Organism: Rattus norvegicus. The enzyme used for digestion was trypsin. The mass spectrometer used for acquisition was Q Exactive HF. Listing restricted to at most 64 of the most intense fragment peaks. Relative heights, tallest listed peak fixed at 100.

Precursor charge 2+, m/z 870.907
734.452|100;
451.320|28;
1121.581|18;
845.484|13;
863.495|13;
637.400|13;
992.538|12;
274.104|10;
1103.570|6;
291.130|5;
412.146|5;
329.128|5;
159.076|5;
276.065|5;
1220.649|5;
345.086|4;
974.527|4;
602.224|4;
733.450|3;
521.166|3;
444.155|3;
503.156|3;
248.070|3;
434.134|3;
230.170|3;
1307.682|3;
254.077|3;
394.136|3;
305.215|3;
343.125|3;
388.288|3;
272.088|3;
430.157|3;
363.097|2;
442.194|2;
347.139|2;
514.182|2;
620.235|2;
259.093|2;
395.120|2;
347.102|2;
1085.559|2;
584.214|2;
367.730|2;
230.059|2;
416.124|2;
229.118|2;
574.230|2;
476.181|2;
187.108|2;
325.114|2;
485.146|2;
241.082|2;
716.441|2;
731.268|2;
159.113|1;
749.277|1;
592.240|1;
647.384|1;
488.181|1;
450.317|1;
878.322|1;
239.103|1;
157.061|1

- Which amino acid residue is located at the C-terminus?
  Lysine, symbol K.

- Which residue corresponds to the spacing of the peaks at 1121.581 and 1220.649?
  The distance between the peaks is 99.068, which fits the residue mass of valine (V), 99.068.

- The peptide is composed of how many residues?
  Number of residues: 12.

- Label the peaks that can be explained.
  451.320 y1 +K[+304.2071] | 637.400 y2 +W | 734.452 y3 +P | 863.495 y4 +E | 992.538 y5 +E | 1121.581 y6 +E | 1220.649 y7 +V | 1307.682 y8 +S | 159.076 b2 +SA | 274.104 b3 +D | 434.134 b4 +C[+57.0215] | 521.166 b5 +S | 620.235 b6 +V | 749.277 b7 +E | 878.322 b8 +E | 716.441 y3-H2O | 845.484 y4-H2O | 974.527 y5-H2O | 1103.570 y6-H2O | 416.124 b4-H2O | 503.156 b5-H2O | 602.224 b6-H2O | 731.268 b7-H2O | 592.240 a6 | 159.113 SV-CO internal | 187.108 SV internal | 229.118 VE internal | 230.059 C[+57.0215]S-H2O internal | 241.082 EE-H2O internal | 248.070 C[+57.0215]S internal | 259.093 EE internal | 276.065 DC[+57.0215] internal | 329.128 C[+57.0215]SV-H2O internal | 345.086 DC[+57.0215]S-H2O internal | 347.102 ADC[+57.0215] internal | 347.139 C[+57.0215]SV internal | 363.097 DC[+57.0215]S internal | 476.181 C[+57.0215]SVE internal | 305.215 intact tag

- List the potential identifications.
  SADC[+57.0215]SVEEEPWK[+304.2071]
Estimated confidence: near certain, 99%
Alternatives: none

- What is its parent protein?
  Excitatory amino acid transporter 2 (Slc1a2, P31596), residues 559 to 570 (shared; other genes: 2).